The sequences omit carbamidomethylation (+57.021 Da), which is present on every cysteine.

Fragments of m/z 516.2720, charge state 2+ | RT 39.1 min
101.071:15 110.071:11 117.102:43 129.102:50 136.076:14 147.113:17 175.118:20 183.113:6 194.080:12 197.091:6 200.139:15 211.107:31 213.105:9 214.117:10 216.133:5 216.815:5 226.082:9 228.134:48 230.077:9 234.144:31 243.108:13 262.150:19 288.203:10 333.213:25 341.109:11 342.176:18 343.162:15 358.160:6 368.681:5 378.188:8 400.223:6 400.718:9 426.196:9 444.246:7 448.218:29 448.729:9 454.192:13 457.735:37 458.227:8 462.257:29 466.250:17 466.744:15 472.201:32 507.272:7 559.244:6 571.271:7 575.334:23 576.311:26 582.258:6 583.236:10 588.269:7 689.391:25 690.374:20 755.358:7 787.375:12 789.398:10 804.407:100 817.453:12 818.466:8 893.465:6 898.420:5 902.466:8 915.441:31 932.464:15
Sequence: VQNDLEVSK, probability 99%
Mods: none
Formula: C43H74N12O17
Calculated mass: 1030.5295 Da
Mass error: -0.0 ppm
Explained intensity: 59%
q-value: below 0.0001
Identified fragments:
m/z 147.11: y1
m/z 234.14: y2
m/z 333.21: y3
m/z 462.26: y4
m/z 575.33: y5
m/z 690.37: y6
m/z 804.41: y7
m/z 932.46: y8
m/z 466.74: y8 2+
m/z 228.13: b2
m/z 342.18: b3
m/z 129.10: y1-H2O
m/z 216.13: y2-H2O
m/z 444.25: y4-H2O
m/z 787.38: y7-NH3
m/z 915.44: y8-NH3
m/z 457.74: y8-H2O 2+
m/z 458.23: y8-NH3 2+
m/z 211.11: b2-NH3
m/z 200.14: a2
m/z 507.27: precursor-H2O 2+
m/z 230.08: internal ND
m/z 243.11: internal QN
m/z 343.16: internal NDL
m/z 358.16: internal DLE
m/z 472.20: internal NDLE
m/z 101.07: Q immonium

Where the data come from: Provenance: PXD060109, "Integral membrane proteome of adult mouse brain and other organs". Origin (species): Mus musculus. Recorded for this sample: genotype: wild type; material: spleen; extract: integral membrane fraction (carbonate-extracted); time: adult. Proteins were proteolysed with trypsin.